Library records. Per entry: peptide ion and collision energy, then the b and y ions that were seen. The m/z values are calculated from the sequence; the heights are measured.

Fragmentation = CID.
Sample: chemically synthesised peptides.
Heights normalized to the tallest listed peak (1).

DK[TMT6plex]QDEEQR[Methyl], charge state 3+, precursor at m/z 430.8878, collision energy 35
189.135;0.120 <y1+>
237.150;0.050 <b2++>
288.143;0.030 <y4++>
301.179;0.170 <b3++>
317.193;0.860 <y2+>
345.656;0.480 <y5++>
358.692;1.000 <b4++>
409.686;0.250 <y6++>
423.214;0.230 <b5++>
446.236;0.490 <y3+>
473.292;0.740 <b2+>
487.735;0.330 <b6++>
551.764;0.050 <b7++>
575.278;0.830 <y4+>
588.315;0.020 <y7++>
601.351;0.090 <b3+>
690.305;0.590 <y5+>
716.378;0.030 <b4+>
818.364;0.020 <y6+>

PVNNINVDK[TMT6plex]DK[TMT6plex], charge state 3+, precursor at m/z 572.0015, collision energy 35
197.128;0.042 <b2+>
311.171;0.042 <b3+>
376.276;0.167 <y1+>
425.214;0.417 <b4+>
482.297;0.333 <y4++>
491.303;0.062 <y2+>
531.832;0.208 <y5++>
538.298;0.167 <b5+>
588.853;1.000 <y6++>
645.395;0.229 <y7++>
652.341;0.042 <b6+>
669.864;0.083 <b10++>
702.417;0.229 <y8++>
751.410;0.250 <b7+>
759.438;1.000 <y9++>
808.972;0.125 <y10++>
848.561;0.042 <y3+>
866.437;1.000 <b8+>
1403.826;0.021 <y8+>

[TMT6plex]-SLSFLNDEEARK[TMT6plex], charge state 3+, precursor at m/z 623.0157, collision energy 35
266.692;0.010 <y2++>
302.211;0.380 <y3++>
317.202;0.060 <b1+>
366.732;0.170 <y4++>
376.276;0.230 <y1+>
430.286;0.120 <b2+>
431.253;1.000 <y5++>
488.767;0.050 <y6++>
517.318;0.090 <b3+>
532.377;0.010 <y2+>
545.788;0.040 <y7++>
602.330;0.120 <y8++>
603.414;0.080 <y3+>
664.387;0.170 <b4+>
675.864;0.070 <y9++>
719.380;0.170 <y10++>
732.457;0.030 <y4+>
746.386;0.090 <b11++>
775.922;0.180 <y11++>
777.471;0.160 <b5+>
861.499;0.040 <y5+>
891.514;0.070 <b6+>
976.526;0.010 <y6+>
1006.541;0.470 <b7+>
1090.569;0.030 <y7+>
1135.583;0.070 <b8+>
1264.626;0.100 <b9+>
1335.663;0.010 <b10+>

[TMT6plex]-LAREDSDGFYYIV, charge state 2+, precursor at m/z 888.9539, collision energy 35
343.254;0.010 <b1+>
414.291;0.010 <b2+>
508.764;0.170 <b7++>
537.275;0.010 <b8++>
570.393;0.030 <b3+>
610.809;0.080 <b9++>
692.341;0.230 <b10++>
699.435;0.020 <b4+>
717.830;0.020 <y12++>
761.387;0.020 <y6+>
773.872;1.000 <b11++>
814.462;0.110 <b5+>
830.414;0.500 <b12++>
1016.521;0.130 <b7+>
1220.611;0.040 <b9+>
1383.674;0.060 <b10+>
1546.738;0.060 <b11+>

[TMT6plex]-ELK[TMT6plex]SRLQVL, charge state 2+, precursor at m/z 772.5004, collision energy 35
359.213;0.120 <b1+>
458.797;0.020 <b4++>
472.297;0.070 <b2+>
536.848;0.230 <b5++>
593.390;0.730 <b6++>
628.414;0.060 <y5+>
657.419;1.000 <b7++>
706.953;0.830 <b8++>
829.555;0.090 <b3+>
916.587;0.040 <b4+>
1072.688;0.110 <b5+>
1185.772;0.130 <b6+>
1313.831;0.020 <b7+>

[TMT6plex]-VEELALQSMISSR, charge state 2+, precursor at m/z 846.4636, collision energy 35
329.239;0.341 <b1+>
349.183;0.044 <y3+>
458.281;0.220 <b2+>
462.267;0.033 <y4+>
587.324;0.747 <b3+>
617.827;0.055 <y11++>
680.340;0.363 <y6+>
682.348;0.110 <y12++>
700.408;0.670 <b4+>
771.445;1.000 <b5+>
808.398;0.583 <y7+>
884.529;0.681 <b6+>
921.482;0.857 <y8+>
992.519;0.615 <y9+>
1012.588;0.264 <b7+>
1099.620;0.121 <b8+>
1105.603;0.385 <y10+>
1230.660;0.066 <b9+>
1234.646;0.505 <y11+>
1343.744;0.088 <b10+>
1363.689;0.593 <y12+>
1517.808;0.110 <b12+>

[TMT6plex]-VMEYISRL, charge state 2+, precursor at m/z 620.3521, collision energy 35
329.239;0.300 <b1+>
460.279;0.200 <b2+>
554.805;0.900 <b7++>
589.322;1.000 <b3+>
651.382;0.700 <y5+>
752.385;0.700 <b4+>
780.425;0.200 <y6+>
865.469;0.700 <b5+>
911.466;0.700 <y7+>
952.501;0.300 <b6+>